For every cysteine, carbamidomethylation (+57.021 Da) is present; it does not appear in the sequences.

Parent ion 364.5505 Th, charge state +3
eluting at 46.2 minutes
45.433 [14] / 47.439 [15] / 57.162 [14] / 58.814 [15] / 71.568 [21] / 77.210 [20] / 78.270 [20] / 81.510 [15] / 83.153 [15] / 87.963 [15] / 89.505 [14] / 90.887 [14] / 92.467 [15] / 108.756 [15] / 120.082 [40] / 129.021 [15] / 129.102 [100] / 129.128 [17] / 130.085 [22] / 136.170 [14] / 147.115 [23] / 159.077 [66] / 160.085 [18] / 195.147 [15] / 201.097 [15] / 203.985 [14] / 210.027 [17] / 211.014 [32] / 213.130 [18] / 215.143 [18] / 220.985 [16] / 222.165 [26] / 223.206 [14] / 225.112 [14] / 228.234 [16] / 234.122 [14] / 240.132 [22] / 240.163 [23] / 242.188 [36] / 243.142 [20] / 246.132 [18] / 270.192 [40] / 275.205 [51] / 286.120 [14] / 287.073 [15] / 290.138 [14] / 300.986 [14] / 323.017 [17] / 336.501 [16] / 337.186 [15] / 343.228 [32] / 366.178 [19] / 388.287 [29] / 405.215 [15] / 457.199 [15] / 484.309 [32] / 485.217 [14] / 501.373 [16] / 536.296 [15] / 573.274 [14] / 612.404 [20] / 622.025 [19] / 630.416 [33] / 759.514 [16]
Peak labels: y(1) (147.12); y(2) (275.21); y(3) (388.29); y(4) (501.37); y(5) (630.42); y(1)-H2O (129.10); y(1)-NH3 (130.09); y(5)-H2O (612.40); b(5)-H2O (573.27); a(2) (159.08); int. KELL (484.31); imm F (120.08)
Rank 1: DAFKELLKK [secure, 99%]
Modified residues: none | Chemical formula: C51H86N12O14 | Error: -8.2 ppm | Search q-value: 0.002 | Precursor neutral mass: 1090.630 Da | Stretches of unproven order: D1-K4

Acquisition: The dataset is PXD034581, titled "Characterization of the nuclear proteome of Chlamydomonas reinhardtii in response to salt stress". The analysed material came from Chlamydomonas reinhardtii. Conditions of this sample: strain: CC-503 cw92 mt+; material: cells; extract: nuclear proteins; medium: TAP medium; time: 24 h. Enzyme used for proteolysis: trypsin. MS instrument: maXis.